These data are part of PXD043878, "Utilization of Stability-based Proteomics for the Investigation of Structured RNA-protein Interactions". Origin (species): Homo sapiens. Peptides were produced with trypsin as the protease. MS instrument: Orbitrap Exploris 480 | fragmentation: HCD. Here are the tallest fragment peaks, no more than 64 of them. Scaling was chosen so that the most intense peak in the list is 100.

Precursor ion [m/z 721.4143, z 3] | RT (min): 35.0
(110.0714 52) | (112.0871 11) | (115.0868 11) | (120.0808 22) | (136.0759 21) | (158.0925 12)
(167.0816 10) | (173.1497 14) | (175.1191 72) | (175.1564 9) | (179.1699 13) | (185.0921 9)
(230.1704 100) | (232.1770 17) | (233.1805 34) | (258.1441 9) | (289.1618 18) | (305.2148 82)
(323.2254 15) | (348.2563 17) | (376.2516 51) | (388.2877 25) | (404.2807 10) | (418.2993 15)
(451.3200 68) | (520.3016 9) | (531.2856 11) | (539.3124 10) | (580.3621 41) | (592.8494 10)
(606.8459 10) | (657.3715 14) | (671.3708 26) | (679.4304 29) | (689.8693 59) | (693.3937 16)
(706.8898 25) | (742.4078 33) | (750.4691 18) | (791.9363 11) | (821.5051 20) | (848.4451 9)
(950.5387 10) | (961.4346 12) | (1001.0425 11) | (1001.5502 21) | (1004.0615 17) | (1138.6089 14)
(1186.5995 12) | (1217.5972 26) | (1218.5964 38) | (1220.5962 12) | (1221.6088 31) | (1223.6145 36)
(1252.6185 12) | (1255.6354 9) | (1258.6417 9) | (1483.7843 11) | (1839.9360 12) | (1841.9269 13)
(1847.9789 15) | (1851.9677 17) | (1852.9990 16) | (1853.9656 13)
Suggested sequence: [TMTpro]-ASK[TMTpro]EGMEAAVEK[TMTpro]
Est. probability: 99%
Mods: a TMTpro tag on the N-terminus, a TMTpro tag on K3 and a TMTpro tag on K12; Molecular formula: C75[13C]21H163N17[15N]6O29S; Precursor error: -1.1 ppm; Intensity explained: 32%; Bonds covered: 8 of 11; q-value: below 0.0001; From protein: 5'-3' exoribonuclease 2 (XRN2, Q9H0D6); Protein positions: 121-132; Taxon: Homo sapiens
Fragment assignments:
451.32,y1
580.36,y2
679.43,y3
750.47,y4
821.51,y5
950.54,y6
1138.61,y8
376.25,b1
606.85,b6++
671.37,b7++
706.89,b8++
742.41,b9++
791.94,b10++
348.26,a1
305.21,intact tag